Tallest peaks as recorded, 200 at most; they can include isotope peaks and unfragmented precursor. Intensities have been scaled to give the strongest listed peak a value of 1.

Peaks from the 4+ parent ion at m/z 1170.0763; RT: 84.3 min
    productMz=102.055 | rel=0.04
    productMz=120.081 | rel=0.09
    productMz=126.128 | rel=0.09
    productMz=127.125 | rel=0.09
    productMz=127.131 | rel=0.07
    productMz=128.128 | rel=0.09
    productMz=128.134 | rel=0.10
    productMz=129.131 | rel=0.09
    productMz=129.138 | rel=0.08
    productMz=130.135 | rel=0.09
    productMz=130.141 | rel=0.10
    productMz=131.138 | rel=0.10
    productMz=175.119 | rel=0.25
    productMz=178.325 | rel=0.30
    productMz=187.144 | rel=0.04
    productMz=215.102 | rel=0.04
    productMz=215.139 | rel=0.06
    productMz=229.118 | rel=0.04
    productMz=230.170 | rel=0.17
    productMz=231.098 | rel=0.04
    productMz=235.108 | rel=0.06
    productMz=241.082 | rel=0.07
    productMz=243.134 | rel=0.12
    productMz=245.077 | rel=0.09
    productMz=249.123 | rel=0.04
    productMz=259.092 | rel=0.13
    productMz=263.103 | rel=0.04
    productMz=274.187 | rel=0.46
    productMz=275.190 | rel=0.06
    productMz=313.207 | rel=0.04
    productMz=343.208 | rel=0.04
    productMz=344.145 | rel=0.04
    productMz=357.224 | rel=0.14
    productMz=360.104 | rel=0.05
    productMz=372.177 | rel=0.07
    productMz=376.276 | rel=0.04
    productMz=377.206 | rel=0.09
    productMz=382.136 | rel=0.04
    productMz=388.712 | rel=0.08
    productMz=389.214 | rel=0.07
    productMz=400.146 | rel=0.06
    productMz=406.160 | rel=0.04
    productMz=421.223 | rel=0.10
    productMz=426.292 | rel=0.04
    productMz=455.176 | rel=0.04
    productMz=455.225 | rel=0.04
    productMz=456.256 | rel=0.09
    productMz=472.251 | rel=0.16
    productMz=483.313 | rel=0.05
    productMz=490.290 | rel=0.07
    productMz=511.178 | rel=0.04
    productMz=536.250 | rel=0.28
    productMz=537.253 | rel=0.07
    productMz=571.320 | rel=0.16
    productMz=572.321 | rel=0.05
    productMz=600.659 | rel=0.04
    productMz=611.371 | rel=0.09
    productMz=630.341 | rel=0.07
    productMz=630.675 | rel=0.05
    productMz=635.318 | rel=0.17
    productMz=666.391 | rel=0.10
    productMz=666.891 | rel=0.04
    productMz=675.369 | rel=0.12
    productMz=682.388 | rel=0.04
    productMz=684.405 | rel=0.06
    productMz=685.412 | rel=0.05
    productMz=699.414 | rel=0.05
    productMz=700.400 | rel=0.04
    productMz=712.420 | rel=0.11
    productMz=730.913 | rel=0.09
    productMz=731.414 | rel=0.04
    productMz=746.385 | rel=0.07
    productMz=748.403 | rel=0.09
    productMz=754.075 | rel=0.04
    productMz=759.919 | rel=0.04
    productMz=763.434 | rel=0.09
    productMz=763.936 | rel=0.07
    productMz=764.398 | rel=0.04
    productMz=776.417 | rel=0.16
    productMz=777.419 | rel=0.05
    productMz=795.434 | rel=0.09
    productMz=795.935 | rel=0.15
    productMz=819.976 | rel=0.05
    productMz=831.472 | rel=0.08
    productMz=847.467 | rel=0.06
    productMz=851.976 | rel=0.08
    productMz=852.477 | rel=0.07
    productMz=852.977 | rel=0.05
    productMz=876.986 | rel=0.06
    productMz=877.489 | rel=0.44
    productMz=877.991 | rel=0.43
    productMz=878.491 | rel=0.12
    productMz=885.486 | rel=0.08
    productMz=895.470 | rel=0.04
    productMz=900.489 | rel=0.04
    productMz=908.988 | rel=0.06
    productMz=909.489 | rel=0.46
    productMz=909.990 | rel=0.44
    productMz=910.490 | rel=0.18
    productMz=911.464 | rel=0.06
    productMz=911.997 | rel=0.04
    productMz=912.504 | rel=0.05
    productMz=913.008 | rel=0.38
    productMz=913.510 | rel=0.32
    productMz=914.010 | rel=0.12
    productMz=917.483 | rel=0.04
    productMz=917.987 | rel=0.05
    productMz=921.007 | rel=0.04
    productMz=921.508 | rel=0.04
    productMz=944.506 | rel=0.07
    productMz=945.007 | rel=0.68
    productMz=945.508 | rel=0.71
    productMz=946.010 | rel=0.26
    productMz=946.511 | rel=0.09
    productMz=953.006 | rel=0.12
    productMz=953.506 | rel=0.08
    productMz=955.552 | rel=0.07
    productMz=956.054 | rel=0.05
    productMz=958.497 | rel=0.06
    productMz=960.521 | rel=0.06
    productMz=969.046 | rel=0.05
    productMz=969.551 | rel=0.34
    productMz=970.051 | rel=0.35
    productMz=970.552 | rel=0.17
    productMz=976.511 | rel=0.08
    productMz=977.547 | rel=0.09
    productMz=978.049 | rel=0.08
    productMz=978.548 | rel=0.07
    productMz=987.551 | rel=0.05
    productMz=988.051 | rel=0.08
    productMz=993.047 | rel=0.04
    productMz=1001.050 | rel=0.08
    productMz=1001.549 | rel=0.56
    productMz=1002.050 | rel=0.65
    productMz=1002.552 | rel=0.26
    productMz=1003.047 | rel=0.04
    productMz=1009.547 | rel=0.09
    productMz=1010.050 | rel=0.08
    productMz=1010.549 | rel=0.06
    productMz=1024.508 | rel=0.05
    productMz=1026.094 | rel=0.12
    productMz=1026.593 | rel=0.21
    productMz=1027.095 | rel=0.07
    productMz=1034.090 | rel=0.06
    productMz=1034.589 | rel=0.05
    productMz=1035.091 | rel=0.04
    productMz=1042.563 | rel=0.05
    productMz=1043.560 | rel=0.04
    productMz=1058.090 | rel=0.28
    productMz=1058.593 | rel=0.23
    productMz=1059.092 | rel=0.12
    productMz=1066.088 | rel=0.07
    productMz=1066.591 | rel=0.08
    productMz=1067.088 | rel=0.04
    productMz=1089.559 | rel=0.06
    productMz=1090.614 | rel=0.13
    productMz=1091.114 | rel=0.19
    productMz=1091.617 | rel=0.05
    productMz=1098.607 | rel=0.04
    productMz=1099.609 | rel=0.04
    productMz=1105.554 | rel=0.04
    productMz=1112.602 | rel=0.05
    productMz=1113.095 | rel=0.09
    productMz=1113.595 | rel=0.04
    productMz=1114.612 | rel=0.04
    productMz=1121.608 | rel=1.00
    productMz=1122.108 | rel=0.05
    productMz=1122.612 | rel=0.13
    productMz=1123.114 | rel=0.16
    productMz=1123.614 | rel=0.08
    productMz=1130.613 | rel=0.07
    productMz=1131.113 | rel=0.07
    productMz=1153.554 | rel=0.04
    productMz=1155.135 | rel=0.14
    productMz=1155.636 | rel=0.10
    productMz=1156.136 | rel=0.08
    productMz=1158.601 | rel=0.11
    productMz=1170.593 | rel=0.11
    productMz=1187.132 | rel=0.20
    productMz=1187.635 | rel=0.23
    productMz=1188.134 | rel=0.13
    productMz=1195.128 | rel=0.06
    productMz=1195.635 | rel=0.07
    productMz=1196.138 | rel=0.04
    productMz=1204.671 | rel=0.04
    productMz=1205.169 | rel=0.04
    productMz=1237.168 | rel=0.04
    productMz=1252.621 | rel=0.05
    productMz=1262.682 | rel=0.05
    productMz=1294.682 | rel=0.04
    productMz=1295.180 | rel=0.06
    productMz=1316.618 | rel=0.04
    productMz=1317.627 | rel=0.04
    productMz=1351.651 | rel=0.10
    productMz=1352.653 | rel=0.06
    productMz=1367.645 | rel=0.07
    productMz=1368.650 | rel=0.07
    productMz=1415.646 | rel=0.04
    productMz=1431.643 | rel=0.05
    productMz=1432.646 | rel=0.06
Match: [TMT6plex]-M[Oxidation]LGQTPTK[TMT6plex]EELDAIIEEVDEDGSGTIDFEEFLVMM[Oxidation]VR
Est. probability: 0.75
Runners-up: [TMT6plex]-M[Oxidation]LGQTPTK[TMT6plex]EELDAIIEEVDEDGSGTIDFEEFLVM[Oxidation]MVR, probability 0.10
Protein: Troponin C, skeletal muscle (Tnnc2, P20801)
Protein positions: 46-82
Measured neutral mass: 4676.276 Da
Identified fragments (best match): 102.055 -> imm E, 120.081 -> imm F, 126.128 -> reporter ion, 127.125 -> reporter ion, 127.131 -> reporter ion, 128.128 -> reporter ion, 128.134 -> reporter ion, 129.131 -> reporter ion, 129.138 -> reporter ion, 130.135 -> reporter ion, 130.141 -> reporter ion, 131.138 -> reporter ion, 175.119 -> y1, 230.170 -> tag ion, 274.187 -> y2, 275.190 -> y2 iso1, 344.145 -> internal EVD, 357.224 -> y3-CH4SO, 360.104 -> internal DED, 372.177 -> internal EEL, 377.206 -> b1, 406.160 -> internal FEE, 421.223 -> y3, 426.292 -> b2-CH4SO, 483.313 -> b3-CH4SO, 490.290 -> b2, 611.371 -> b4-CH4SO, 666.391 -> b8++, 666.891 -> b8++ iso1, 675.369 -> b4, 685.412 -> internal PTK[TMT6plex]E, 712.420 -> b5-CH4SO, 730.913 -> b9++, 731.414 -> b9++ iso1, 776.417 -> b5, 777.419 -> b5 iso1, 795.434 -> b10++, 795.935 -> b10++ iso1, 851.976 -> b11++, 852.477 -> b11++ iso1, 852.977 -> b11++ iso2, 900.489 -> b12-H2O++, 909.489 -> b12++, 909.990 -> b12++ iso1, 910.490 -> b12++ iso2, 945.007 -> b13++, 945.508 -> b13++ iso1, 946.010 -> b13++ iso2, 946.511 -> b13++ iso3, 1001.549 -> b14++, 1002.050 -> b14++ iso1, 1002.552 -> b14++ iso2, 1003.047 -> b14++ iso3, 1058.090 -> b15++, 1058.593 -> b15++ iso1, 1059.092 -> b15++ iso2, 1187.132 -> b17++, 1187.635 -> b17++ iso1, 1188.134 -> b17++ iso2

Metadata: Sample from Mus musculus. Cleavage enzyme: trypsin. Data were collected on Orbitrap Fusion Lumos.